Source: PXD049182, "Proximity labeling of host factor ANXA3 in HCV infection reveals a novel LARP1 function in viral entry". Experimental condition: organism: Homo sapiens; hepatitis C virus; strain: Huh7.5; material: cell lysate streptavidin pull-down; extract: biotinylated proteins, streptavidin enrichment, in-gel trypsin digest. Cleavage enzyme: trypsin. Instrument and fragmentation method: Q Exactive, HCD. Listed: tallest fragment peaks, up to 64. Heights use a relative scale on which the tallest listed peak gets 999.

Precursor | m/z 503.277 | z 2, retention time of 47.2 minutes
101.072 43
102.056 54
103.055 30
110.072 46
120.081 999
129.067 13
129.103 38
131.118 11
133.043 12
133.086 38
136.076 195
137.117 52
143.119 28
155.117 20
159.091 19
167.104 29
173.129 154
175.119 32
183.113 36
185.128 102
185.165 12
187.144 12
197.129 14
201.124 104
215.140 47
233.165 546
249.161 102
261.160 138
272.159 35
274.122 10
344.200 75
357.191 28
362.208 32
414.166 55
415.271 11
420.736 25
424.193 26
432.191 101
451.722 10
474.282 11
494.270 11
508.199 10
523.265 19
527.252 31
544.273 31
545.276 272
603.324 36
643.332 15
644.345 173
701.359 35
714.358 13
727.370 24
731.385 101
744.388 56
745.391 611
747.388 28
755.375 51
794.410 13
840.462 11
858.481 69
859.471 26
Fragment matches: {"immonium F": 120.081, "y6": 745.391, "a2": 233.165, "y4": 545.276, "y5": 644.345, "TV-CO internal": 173.129, "b2": 261.160, "TV internal": 201.124, "y1": 185.128, "y3": 432.191, "b3-H2O": 344.200, "y7": 858.481, "LT internal": 215.140, "TV-H2O internal": 183.113, "y2": 272.159, "b3": 362.208, "y7-H2O++": 420.736, "LT-H2O internal": 197.129, "immonium C(cam)": 133.043, "LT-CO internal": 187.144, "y7-H2O": 840.462, "p-H2O++": 494.270, "LC(+57.02) internal": 274.122}
Shortlist:
  FLTVLC(+57.02)SR(+10.01), probability 99%
Chemical formula: C38[13C]6H74N8[15N]4O12S | Calculated mass: 1004.5353 Da | Bond coverage: 7 of 7 | Measured neutral mass: 1004.539 Da | Residues the ladder does not order: none